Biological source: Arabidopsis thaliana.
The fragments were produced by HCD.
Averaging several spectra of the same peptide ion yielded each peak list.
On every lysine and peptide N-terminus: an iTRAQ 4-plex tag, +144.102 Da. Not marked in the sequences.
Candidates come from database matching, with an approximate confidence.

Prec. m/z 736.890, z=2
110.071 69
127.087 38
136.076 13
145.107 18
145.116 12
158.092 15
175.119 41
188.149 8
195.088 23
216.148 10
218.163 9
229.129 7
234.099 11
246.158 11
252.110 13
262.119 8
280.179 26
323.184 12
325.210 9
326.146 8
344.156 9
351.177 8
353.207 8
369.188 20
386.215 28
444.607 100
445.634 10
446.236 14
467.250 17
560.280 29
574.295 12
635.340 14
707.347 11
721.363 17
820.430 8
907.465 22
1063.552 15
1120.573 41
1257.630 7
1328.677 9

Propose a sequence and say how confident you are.
AHGGVSVFGGVGER [99%]

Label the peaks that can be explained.
| m/z | ion |
|---|---|
| 175.119 | y1 +R |
| 574.295 | y6 |
| 721.363 | y7 +F |
| 820.430 | y8 +V |
| 907.465 | y9 +S |
| 1063.552 | y11 +GV |
| 1120.573 | y12 +G |
| 1257.630 | y13 +H |
| 216.148 | b1 +A |
| 353.207 | b2 +H |
| 467.250 | b4 +GG |
| 158.092 | y1-NH3 |
| 344.156 | y3-NH3 |
| 635.340 | b6-H2O |
| 188.149 | a1 |
| 325.210 | a2 |
| 195.088 | int(HG) |
| 252.110 | int(HGG) |
| 262.119 | int(FGG) |
| 351.177 | int(HGGV) |
| 110.071 | imm H |
| 145.107 | cleaved tag |

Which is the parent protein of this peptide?
ATP synthase subunit beta, chloroplastic (atpB, P19366), residues 192 to 205.

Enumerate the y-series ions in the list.
y1, y6, y7, y8, y9, y11, y12 and y13.

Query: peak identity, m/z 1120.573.
m/z 1120.573 is labelled y12, which refers to the last 12 residues (GGVSVFGGVGER), charge 1+.

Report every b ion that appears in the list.
b1, b2 and b4.